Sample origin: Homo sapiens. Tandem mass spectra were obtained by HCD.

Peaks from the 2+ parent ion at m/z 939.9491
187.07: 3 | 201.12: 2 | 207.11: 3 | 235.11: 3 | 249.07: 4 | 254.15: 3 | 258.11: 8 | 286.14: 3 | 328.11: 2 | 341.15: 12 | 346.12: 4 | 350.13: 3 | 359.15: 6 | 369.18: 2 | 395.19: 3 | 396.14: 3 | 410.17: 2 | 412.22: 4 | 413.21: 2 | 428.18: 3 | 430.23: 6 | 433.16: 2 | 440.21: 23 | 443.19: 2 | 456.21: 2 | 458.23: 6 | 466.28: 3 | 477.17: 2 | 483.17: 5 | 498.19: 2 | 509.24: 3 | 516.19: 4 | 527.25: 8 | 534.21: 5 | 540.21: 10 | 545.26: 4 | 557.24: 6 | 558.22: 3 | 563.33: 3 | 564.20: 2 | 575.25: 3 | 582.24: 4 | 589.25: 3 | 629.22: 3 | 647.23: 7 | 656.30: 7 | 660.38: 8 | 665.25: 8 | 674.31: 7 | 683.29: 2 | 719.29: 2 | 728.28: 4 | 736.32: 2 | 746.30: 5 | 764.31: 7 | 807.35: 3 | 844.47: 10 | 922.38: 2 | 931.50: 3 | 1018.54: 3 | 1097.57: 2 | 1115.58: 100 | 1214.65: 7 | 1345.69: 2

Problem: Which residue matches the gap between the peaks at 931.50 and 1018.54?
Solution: It works out to 87.04, which fits serine (S) (residue mass 87.03).

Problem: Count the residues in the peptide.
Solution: 18 amino acid residues.

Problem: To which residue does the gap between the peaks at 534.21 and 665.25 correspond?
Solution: Gap: 131.04 | Match: methionine (M) | Residue mass: 131.04

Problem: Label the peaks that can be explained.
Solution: 466.28 -> y4, 563.33 -> y5 +P, 660.38 -> y6 +P, 844.47 -> y8 +PS, 931.50 -> y9 +S, 1018.54 -> y10 +S, 1115.58 -> y11 +P, 1214.65 -> y12 +V, 1345.69 -> y13 +M, 534.21 -> b5, 665.25 -> b6 +M, 764.31 -> b7 +V, 1097.57 -> y11-H2O, 258.11 -> b3-H2O, 516.19 -> b5-H2O, 647.23 -> b6-H2O, 746.30 -> b7-H2O, 736.32 -> a7, 328.11 -> int(SEE-H2O), 346.12 -> int(SEE), 359.15 -> int(SSPS), 369.18 -> int(PSSP), 433.16 -> int(SSEE), 456.21 -> int(PSSPS), 477.17 -> int(SEEM)

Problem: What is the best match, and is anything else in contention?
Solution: TSSEEMVPSSPSPPPPPR
Certainty: near certain, 99%
Not ruled out: none in contention

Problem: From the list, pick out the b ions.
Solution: b5, b6 and b7.

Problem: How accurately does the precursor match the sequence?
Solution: The mass error is +0.4 ppm, as the calculated m/z is 939.9487.

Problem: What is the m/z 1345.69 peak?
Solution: The annotation at m/z 1345.69 is y13, which stands for the last 13 residues (MVPSSPSPPPPPR), charge 1+.

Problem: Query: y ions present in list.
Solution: y4, y5, y6, y8, y9, y10, y11, y12 and y13.